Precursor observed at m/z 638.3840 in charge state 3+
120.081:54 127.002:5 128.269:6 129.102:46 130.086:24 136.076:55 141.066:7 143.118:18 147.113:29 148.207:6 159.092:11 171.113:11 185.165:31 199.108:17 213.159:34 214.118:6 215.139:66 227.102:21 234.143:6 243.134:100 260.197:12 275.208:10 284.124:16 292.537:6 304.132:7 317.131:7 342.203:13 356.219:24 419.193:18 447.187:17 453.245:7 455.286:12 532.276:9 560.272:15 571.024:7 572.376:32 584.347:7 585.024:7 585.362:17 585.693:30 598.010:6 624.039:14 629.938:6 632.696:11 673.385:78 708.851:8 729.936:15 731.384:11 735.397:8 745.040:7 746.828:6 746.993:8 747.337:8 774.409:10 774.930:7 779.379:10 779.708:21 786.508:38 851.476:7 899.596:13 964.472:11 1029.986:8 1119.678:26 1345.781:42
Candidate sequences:
1) LEIVIPEGYILTPTVKK 0.99
Mods: none | Chemical formula: C91H153N19O25 | Monoisotopic mass: 1912.1285 Da | Precursor error: +0.9 ppm | Protein's organism: Trichoplusia ni
Explained peaks: 129.102 = y1-H2O; 130.086 = y1-NH3; 136.076 = Y immonium; 147.113 = y1; 171.113 = internal TP-CO; 185.165 = internal IV-CO; 199.108 = internal TP; 213.159 = internal IV; 215.139 = a2; 227.102 = internal PE; 243.134 = b2; 275.208 = y2; 284.124 = internal PEG; 342.203 = internal EIV; 356.219 = b3; 447.187 = internal PEGY; 455.286 = b4; 560.272 = internal PEGYI; 572.376 = y5; 673.385 = y12^2+; 729.936 = y13^2+; 786.508 = y7; 899.596 = y8; 1119.678 = y10; 1345.781 = y12

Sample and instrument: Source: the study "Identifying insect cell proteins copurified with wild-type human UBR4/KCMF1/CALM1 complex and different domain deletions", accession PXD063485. Sample source (organism): Trichoplusia ni. Sample conditions: strain: High Five cells; material: purified recombinant human UBR4/KCMF1/CALM1 complex with copurified insect proteins; extract: HisTrap affinity and size-exclusion purification. Protein digestion was performed with trypsin. Measured on Orbitrap Exploris 480 (HCD).